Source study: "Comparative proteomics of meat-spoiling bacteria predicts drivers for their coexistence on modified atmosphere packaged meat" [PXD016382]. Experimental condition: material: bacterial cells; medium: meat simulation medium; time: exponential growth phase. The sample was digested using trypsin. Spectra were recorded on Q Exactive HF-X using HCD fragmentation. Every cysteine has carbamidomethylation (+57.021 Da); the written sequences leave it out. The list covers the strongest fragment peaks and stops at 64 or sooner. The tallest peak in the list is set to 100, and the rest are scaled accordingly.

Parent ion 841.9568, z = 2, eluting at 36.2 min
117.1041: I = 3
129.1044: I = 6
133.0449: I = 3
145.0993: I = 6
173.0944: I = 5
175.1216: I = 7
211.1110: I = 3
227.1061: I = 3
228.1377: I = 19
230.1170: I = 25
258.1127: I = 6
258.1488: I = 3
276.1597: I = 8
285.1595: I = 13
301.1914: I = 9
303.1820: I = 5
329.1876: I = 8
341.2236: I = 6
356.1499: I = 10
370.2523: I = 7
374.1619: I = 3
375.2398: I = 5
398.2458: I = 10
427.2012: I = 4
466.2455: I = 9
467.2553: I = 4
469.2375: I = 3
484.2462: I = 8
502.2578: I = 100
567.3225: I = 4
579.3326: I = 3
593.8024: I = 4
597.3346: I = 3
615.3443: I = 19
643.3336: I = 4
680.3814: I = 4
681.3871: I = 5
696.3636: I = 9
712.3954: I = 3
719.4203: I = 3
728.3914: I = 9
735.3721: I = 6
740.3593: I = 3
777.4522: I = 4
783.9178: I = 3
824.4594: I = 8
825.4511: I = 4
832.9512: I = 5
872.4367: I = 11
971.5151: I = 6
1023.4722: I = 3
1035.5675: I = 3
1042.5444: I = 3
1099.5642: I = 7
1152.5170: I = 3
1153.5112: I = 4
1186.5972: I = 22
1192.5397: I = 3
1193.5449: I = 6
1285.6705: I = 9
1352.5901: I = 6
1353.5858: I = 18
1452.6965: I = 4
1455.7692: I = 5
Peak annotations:
y1: 175.1216
y3: 375.2398
y7: 735.3721
y8: 872.4367
y10: 1042.5444
y11: 1099.5642
y12: 1186.5972
y12^2: 593.8024
y13: 1285.6705
y13^2: 643.3336
y15: 1455.7692
y15^2: 728.3914
b2: 228.1377
b3: 285.1595
b4: 398.2458
b11: 1035.5675
b2-NH3: 211.1110
b6-NH3: 567.3225
b15-H2O^2: 696.3636
a4: 370.2523
precursor-H2O^2: 832.9512
Assignment: VQGLVSGAVHSTGDTVR [99%]
Formula: C70H119N23O25; Calculated mass: 1681.8747 Da; Bonds covered: 11 of 16; From protein: Phosphate acetyltransferase (pta, A0A1D2L2U4); Location: 118-134; Taxon: Brochothrix thermosphacta; Observed mass: 1681.899 Da